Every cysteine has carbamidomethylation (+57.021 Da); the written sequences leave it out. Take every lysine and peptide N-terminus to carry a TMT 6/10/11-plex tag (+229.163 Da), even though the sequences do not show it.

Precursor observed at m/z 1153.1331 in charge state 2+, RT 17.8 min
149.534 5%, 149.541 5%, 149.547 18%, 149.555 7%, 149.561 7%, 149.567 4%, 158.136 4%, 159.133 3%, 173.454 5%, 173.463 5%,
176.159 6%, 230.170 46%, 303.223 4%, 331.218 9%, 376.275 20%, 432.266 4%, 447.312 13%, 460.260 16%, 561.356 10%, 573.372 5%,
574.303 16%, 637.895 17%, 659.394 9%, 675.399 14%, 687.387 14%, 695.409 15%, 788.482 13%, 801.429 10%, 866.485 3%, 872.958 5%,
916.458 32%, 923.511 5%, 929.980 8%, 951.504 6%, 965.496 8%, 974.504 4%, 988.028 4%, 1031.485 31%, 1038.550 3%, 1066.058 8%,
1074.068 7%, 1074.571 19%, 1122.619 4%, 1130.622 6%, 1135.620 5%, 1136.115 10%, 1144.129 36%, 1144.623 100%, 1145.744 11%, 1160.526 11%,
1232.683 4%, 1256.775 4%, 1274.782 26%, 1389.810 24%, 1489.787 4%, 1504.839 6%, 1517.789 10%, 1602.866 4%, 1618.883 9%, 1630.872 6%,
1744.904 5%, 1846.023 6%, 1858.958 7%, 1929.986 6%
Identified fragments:
cleaved tag: 230.170
a1+: 303.223
b1+: 331.218
y1+: 376.275
a2+: 432.266
y2+: 447.312
b2+: 460.260
y3+: 561.356
b3+: 574.303
y7++: 637.895
a4+: 659.394
y4+: 675.399
b4+: 687.387
y8++: 695.409
y5+: 788.482
b5+: 801.429
y11++: 866.485
b11++: 872.958
b6+: 916.458
y12++: 923.511
b12++: 929.980
b13++: 965.496
y13++: 988.028
b7+: 1031.485
precursor-H2O++: 1144.129
precursor-NH3++: 1144.623
y6+: 1145.744
b8+: 1160.526
y7-H2O+: 1256.775
y7+: 1274.782
y8+: 1389.810
a9+: 1489.787
y9+: 1504.839
b9+: 1517.789
a10+: 1602.866
y10+: 1618.883
b10+: 1630.872
b11+: 1744.904
b12+: 1858.958
b13+: 1929.986
First choice: TENLNDDEKLNNAK, near certain
Modified residues: only the fixed ones
Chemical formula: C89[13C]12H168N23[15N]3O34
Error: -0.6 ppm
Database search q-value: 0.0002
Source protein: Plastin-2 (LCP1, P13796)
Position in protein: 571-584
Taxon: Homo sapiens
Measured neutral mass: 2304.252 Da

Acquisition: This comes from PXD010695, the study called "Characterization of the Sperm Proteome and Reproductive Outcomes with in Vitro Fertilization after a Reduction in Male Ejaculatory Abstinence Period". Species sampled: Homo sapiens. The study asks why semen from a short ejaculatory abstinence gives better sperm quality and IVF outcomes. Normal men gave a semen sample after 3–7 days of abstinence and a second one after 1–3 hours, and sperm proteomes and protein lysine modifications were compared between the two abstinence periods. Sample details: material: sperm from semen; clinical group: normal. The peptides come from proteins digested with trypsin. The peptide ions were fragmented by HCD; the mass spectrometer was Orbitrap Fusion.